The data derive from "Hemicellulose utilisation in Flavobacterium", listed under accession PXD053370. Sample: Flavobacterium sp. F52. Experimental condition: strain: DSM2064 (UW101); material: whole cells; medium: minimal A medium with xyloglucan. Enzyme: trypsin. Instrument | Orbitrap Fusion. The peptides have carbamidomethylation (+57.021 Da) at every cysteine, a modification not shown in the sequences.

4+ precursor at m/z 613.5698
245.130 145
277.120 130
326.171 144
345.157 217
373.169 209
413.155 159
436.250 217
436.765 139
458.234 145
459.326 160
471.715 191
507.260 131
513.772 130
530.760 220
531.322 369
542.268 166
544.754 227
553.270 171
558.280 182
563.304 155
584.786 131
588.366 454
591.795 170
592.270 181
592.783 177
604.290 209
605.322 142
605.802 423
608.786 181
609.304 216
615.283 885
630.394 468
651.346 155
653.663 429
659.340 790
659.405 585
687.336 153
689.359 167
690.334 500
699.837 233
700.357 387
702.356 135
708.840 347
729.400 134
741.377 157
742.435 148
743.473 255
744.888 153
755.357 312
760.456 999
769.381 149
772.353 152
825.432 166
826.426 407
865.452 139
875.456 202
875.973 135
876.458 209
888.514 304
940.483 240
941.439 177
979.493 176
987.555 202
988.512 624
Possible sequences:
1. LQSFPEVDKGEWFQTAEAIKK [strong]
PTMs: none
Chemical formula: C113H171N27O34
Error: +0.8 ppm
Assigned peaks: 459.326 is y4, 588.366 is y5, 659.405 is y6, 760.456 is y7, 888.514 is y8, 875.456 is y15^2+, 988.512 is y17^2+, 659.340 is y17^3+, 702.356 is b6, 708.840 is b12^2+, 742.435 is y7-H2O, 436.250 is y8-NH3^2+, 979.493 is y17-H2O^2+, 458.234 is b4-H2O, 513.772 is b9-H2O^2+, 542.268 is b10-H2O^2+, 699.837 is b12-H2O^2+, 609.304 is prec-NH3^4+, 326.171 is PEV internal, 373.169 is TAEA internal